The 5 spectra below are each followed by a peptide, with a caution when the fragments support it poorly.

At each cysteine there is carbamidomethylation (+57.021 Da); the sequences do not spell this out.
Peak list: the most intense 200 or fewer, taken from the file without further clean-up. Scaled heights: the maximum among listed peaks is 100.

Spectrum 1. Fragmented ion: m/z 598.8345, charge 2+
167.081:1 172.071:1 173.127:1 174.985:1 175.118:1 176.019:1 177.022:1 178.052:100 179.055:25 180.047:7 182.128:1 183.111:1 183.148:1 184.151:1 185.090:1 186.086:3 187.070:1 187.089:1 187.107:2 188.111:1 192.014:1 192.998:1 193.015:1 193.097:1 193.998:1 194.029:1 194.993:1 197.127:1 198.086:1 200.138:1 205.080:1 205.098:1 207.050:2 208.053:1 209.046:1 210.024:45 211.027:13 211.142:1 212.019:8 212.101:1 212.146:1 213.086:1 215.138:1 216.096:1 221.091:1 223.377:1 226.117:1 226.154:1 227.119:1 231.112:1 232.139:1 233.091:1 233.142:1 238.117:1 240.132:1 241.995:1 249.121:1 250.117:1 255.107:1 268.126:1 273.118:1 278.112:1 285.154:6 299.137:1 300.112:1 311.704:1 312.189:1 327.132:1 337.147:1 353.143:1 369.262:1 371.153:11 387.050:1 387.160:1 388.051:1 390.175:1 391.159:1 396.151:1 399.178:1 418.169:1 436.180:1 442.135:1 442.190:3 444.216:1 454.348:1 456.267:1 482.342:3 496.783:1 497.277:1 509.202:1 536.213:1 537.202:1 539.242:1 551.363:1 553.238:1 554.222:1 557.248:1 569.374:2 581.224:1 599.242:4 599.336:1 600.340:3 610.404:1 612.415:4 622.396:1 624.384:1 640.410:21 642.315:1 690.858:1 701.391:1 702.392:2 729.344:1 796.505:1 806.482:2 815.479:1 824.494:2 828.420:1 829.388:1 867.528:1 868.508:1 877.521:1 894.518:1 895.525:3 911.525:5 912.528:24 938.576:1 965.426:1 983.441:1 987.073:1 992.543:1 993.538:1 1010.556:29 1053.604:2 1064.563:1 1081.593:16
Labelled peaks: 187.11 -> y2 | 557.25 -> y6 | 369.26 -> b3 | 482.34 -> b4 | 569.37 -> b5 | 640.41 -> b6 | 824.49 -> b8 | 895.53 -> b9 | 1010.56 -> b10 | 1081.59 -> b11 | 442.19 -> y5-H2O | 539.24 -> y6-H2O | 551.36 -> b5-H2O | 622.40 -> b6-H2O | 311.70 -> b6-H2O 2+ | 806.48 -> b8-H2O | 877.52 -> b9-H2O | 992.54 -> b10-H2O | 993.54 -> b10-NH3 | 1064.56 -> b11-NH3 | 454.35 -> a4 | 612.42 -> a6 | 1053.60 -> a11 | 371.15 -> internal PSAD | 188.11 -> y2 M+1
Best candidate: RVIISAPSADAP (0.99)

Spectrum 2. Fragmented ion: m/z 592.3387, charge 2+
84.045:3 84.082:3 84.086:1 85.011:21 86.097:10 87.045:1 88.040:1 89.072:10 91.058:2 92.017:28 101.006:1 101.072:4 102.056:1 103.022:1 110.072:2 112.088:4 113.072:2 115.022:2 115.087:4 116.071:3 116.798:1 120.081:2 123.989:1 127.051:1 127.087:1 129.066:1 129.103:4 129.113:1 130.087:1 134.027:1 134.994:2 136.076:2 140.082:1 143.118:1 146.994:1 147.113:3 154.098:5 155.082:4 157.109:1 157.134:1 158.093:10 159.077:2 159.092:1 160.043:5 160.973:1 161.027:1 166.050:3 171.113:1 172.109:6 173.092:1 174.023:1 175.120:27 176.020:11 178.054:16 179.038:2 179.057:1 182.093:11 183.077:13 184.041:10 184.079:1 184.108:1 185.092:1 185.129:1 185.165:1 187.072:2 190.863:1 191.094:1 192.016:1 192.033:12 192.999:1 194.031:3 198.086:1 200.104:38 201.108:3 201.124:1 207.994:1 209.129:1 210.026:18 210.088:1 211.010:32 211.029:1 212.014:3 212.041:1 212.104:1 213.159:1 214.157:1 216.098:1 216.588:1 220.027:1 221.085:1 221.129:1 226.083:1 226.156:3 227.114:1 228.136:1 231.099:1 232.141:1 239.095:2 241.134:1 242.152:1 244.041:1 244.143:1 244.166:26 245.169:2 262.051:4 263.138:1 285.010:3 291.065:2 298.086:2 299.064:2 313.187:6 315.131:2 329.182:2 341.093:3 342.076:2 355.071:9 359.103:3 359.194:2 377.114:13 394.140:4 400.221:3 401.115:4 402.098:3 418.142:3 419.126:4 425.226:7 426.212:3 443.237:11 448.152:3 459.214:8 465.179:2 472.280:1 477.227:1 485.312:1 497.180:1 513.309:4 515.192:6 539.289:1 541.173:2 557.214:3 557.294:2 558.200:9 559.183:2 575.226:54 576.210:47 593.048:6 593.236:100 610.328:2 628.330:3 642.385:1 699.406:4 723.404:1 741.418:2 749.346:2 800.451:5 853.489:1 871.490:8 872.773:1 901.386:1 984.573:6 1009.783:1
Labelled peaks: 147.11 -> y1 | 244.17 -> y2 | 359.19 -> y3 | 472.28 -> y4 | 642.39 -> y6 | 699.41 -> y7 | 800.45 -> y8 | 871.49 -> y9 | 984.57 -> y10 | 200.10 -> b2 | 313.19 -> b3 | 129.10 -> y1-H2O | 130.09 -> y1-NH3 | 226.16 -> y2-H2O | 182.09 -> b2-H2O | 183.08 -> b2-NH3 | 172.11 -> a2 | 198.09 -> internal TGG-H2O | 216.10 -> internal TGG | 228.14 -> internal GGI | 329.18 -> internal TGGI | 84.05 -> imm(Q-NH3) | 84.08 -> imm(K-NH3) | 86.10 -> imm(L/I) | 88.04 -> imm(D) | 101.07 -> imm(Q) | 184.08 -> b2-NH3 M+1 | 201.11 -> b2 M+1 | 245.17 -> y2 M+1
Best candidate: AQIATGGIIDPK (0.99)

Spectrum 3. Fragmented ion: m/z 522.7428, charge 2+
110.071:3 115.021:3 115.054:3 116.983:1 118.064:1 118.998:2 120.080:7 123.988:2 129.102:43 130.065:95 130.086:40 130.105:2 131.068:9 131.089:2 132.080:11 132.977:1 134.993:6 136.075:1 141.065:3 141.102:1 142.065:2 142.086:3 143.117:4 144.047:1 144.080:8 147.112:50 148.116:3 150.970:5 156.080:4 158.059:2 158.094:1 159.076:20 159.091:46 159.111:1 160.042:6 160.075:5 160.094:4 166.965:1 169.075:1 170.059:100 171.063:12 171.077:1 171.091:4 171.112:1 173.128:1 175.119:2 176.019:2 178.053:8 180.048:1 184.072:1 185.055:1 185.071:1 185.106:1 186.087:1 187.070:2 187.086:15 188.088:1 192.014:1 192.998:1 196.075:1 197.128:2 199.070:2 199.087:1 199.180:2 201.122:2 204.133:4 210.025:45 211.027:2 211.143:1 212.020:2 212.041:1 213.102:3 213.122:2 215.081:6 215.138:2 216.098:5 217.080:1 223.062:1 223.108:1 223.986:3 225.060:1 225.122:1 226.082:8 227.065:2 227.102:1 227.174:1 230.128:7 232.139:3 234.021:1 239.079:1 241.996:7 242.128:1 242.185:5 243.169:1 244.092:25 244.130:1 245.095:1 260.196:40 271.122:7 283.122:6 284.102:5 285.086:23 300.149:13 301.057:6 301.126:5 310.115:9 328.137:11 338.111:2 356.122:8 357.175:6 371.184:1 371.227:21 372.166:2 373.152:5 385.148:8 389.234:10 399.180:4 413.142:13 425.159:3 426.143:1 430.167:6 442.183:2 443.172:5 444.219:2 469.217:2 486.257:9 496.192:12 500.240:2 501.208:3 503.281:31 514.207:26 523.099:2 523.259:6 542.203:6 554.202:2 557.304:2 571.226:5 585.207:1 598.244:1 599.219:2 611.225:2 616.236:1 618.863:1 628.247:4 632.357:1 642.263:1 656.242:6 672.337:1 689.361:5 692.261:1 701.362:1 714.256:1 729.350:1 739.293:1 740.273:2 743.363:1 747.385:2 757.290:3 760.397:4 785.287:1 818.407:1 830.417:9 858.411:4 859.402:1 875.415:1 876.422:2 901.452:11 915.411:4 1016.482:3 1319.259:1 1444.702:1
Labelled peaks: none made
Best candidate: no reliable match

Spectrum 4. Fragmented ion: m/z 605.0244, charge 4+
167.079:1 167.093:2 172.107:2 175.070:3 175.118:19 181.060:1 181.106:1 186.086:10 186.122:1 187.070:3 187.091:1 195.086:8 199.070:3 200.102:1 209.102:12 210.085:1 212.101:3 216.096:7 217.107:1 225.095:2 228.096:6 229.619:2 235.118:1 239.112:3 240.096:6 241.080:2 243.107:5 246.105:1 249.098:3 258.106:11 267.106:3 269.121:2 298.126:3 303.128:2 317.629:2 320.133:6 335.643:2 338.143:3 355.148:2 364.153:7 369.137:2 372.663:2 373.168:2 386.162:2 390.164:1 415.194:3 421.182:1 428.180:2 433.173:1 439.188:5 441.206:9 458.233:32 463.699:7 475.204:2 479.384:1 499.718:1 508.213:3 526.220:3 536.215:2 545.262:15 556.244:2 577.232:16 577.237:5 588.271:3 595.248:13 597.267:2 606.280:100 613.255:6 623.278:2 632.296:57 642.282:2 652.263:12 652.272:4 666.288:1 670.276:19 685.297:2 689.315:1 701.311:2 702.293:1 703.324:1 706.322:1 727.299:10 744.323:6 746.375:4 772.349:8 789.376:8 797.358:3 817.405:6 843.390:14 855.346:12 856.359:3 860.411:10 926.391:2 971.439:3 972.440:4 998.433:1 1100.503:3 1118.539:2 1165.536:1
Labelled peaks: 175.12 -> y1 | 458.23 -> y4 | 229.62 -> y4 2+ | 545.26 -> y5 | 632.30 -> y6 | 209.10 -> b2 | 338.14 -> b3 | 439.19 -> b4 | 526.22 -> b5 | 613.26 -> b6 | 670.28 -> b7 | 335.64 -> b7 2+ | 727.30 -> b8 | 364.15 -> b8 2+ | 855.35 -> b9 | 428.18 -> b9 2+ | 926.39 -> b10 | 463.70 -> b10 2+ | 441.21 -> y4-NH3 | 971.44 -> y9-NH3 | 1100.50 -> y10-NH3 | 701.31 -> y13-H2O 2+ | 772.35 -> y15-H2O 2+ | 320.13 -> b3-H2O | 421.18 -> b4-H2O | 508.21 -> b5-H2O | 595.25 -> b6-H2O | 298.13 -> b6-H2O 2+ | 652.27 -> b7-H2O | 355.15 -> b8-H2O 2+ | 577.24 -> b13-H2O 2+ | 181.11 -> a2 | 642.28 -> a7 | 172.11 -> internal QA-CO | 175.07 -> internal SS | 186.09 -> internal GQ | 187.07 -> internal GE | 200.10 -> internal QA | 216.10 -> internal SQ | 228.10 -> internal ASS-H2O | 240.10 -> internal QE-H2O | 243.11 -> internal GGQ | 246.11 -> internal ASS | 258.11 -> internal QE | 303.13 -> internal SSQ | 187.09 -> internal GQ M+1 | 972.44 -> y9-NH3 M+1
Best candidate: HAETSSGGQAASSQEQ(deam)ARSSPGER with an M+1 precursor (0.70); or HAETSSGGQAASSQ(deam)EQARSSPGER with an M+1 precursor (0.15); or none of these (0.15)

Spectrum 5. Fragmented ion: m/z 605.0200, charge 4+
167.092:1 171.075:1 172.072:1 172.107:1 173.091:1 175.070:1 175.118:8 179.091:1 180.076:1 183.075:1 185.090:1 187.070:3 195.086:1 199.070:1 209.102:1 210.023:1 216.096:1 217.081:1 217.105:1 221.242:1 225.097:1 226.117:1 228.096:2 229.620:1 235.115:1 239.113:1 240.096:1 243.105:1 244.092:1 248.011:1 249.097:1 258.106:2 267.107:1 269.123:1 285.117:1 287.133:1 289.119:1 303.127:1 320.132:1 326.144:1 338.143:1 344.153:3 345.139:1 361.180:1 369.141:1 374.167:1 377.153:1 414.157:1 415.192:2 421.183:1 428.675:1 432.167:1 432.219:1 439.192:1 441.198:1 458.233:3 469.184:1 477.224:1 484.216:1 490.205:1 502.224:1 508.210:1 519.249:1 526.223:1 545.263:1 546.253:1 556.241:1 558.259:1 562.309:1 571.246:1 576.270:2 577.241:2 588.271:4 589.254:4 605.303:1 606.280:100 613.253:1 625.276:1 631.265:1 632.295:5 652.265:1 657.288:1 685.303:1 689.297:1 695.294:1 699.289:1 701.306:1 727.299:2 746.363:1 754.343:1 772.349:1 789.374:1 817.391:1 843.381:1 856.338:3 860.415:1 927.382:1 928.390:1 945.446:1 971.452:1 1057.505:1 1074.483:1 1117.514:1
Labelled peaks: 175.12 -> y1 | 361.18 -> y3 | 458.23 -> y4 | 229.62 -> y4 2+ | 545.26 -> y5 | 632.30 -> y6 | 789.37 -> y7 | 860.42 -> y8 | 1117.51 -> y10 | 209.10 -> b2 | 338.14 -> b3 | 439.19 -> b4 | 526.22 -> b5 | 613.25 -> b6 | 727.30 -> b8 | 856.34 -> b9 | 428.68 -> b9 2+ | 927.38 -> b10 | 287.13 -> y2-NH3 | 344.15 -> y3-NH3 | 772.35 -> y7-NH3 | 843.38 -> y8-NH3 | 971.45 -> y9-NH3 | 320.13 -> b3-H2O | 421.18 -> b4-H2O | 508.21 -> b5-H2O | 652.27 -> b7-H2O | 928.39 -> b19-NH3 2+ | 175.07 -> internal SS | 185.09 -> internal SP | 187.07 -> internal GQ(deam) | 216.10 -> internal SQ | 240.10 -> internal QE-H2O | 244.09 -> internal GGQ(deam) | 258.11 -> internal QE | 285.12 -> internal SSQ-H2O | 303.13 -> internal SSQ | 345.14 -> internal SQE | 374.17 -> internal ASSQ | 432.17 -> internal SSQE
Best candidate: HAETSSGGQ(deam)AASSQEQAR(cit)SSPGER (0.98)

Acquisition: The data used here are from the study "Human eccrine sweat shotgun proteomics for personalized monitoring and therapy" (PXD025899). The biological source of the sample is Homo sapiens. Acetonitrile protein precipitation, DTT/iodoacetamide, two-step trypsin digestion, C18 ZipTip desalting, MassPREP digest standard spike; nanoLC M-Class HSS T3 C18 180 min gradient, Q Exactive Plus, positive DDA top10; pooled libraries in split m/z ranges. The digest was prepared with trypsin. The mass spectrometer was Q Exactive Plus. Where isotope peaks gave a fragment's charge, it was converted to its singly charged m/z.